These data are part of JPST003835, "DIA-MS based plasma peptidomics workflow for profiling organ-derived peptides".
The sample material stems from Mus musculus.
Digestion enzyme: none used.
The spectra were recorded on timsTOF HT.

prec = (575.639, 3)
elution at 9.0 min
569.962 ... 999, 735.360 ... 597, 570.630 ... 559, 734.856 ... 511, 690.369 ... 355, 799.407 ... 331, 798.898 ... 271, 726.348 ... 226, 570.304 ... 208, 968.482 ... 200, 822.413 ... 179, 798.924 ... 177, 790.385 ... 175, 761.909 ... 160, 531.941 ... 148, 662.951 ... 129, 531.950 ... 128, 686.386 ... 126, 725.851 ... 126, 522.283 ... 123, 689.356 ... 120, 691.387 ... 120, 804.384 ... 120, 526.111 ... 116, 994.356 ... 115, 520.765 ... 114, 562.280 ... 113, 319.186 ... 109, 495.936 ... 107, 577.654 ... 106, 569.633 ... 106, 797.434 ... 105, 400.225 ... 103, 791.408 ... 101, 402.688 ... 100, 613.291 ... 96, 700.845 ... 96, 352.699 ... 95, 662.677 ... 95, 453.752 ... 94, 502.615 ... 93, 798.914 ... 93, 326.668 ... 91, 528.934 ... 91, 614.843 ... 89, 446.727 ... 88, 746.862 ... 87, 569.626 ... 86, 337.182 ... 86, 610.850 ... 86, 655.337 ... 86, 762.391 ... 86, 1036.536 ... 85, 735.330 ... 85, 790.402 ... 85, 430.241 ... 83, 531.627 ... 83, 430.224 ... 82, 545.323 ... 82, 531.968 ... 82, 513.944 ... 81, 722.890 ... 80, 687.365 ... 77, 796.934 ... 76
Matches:
1. KKATQEAFMKRAMAN, probability 99%
Calculated mass: 1723.8862 Da
Intensity explained: 44%
Cleavages seen: 7 of 14
Source protein: Fructose-bisphosphate aldolase B (Aldob, Q91Y97)
Residues: 321-335
Observed mass: 1723.895 Da
Stretches of unproven order: A3-E6, F8-M9, R11-A14
Explained peaks:
562.280 → y5
690.369 → y6
968.482 → y8
734.856 → y13²⁺
798.898 → y14²⁺
686.386 → b6
796.934 → b14²⁺
337.182 → y6-NH3²⁺
804.384 → y7-NH3
725.851 → y13-H2O²⁺
726.348 → y13-NH3²⁺
790.385 → y14-NH3²⁺
687.365 → b12-NH3²⁺
569.633 → precursor-H2O³⁺
569.962 → precursor-NH3³⁺
430.224 → RAMA internal
735.360 → y13²⁺ iso1
797.434 → b14²⁺ iso1